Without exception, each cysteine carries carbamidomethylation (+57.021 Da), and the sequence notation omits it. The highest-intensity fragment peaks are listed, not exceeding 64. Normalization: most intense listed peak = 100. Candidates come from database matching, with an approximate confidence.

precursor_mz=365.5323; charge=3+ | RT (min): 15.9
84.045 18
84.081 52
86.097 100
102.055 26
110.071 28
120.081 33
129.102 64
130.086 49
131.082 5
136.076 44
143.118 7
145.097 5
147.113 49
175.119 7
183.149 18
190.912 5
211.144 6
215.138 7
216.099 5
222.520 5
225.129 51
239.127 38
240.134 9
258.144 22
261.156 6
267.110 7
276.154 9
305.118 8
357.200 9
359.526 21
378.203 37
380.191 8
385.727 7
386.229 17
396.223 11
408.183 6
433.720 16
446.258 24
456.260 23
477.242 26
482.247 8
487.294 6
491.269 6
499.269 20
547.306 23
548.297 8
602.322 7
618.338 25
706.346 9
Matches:
- PLEHATGLEK | confident, 99%
PTMs: none
Precursor error: -1.6 ppm
Matched intensity: 69%
Protein: Uncharacterized protein (PSYICH_LOCUS10974, A0A9P0CYT5)
Residues: 33-42
Protein's organism: Psylliodes chrysocephalus
Precursor neutral mass: 1093.575 Da
Termini: one end was not made by the enzyme
Residues the ladder does not order: none
Interpreted peaks: [(84.045, "E-18 immonium"), (84.081, "K-17 immonium"), (86.097, "L/I immonium"), (102.055, "E immonium"), (110.071, "H immonium"), (129.102, "y1-18"), (130.086, "y1-17"), (147.113, "y1"), (183.149, "a2"), (211.144, "b2"), (239.127, "b4(2+)"), (258.144, "y2-18"), (267.110, "internal EH"), (276.154, "y2"), (359.526, "precursor-18(3+)"), (378.203, "y7(2+)"), (380.191, "internal LEH"), (433.720, "y8-18(2+)"), (446.258, "y4"), (477.242, "b4"), (499.269, "y9(2+)"), (547.306, "y5"), (618.338, "y6"), (706.346, "b7")]

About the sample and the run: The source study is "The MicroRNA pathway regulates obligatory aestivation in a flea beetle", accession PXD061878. Sampled organism(s): Psylliodes chrysocephalus. Sample conditions: material: whole body, adult females (pool of 4). Proteins were subjected to digestion with trypsin. Fragment spectra were generated by HCD and measured on Q Exactive.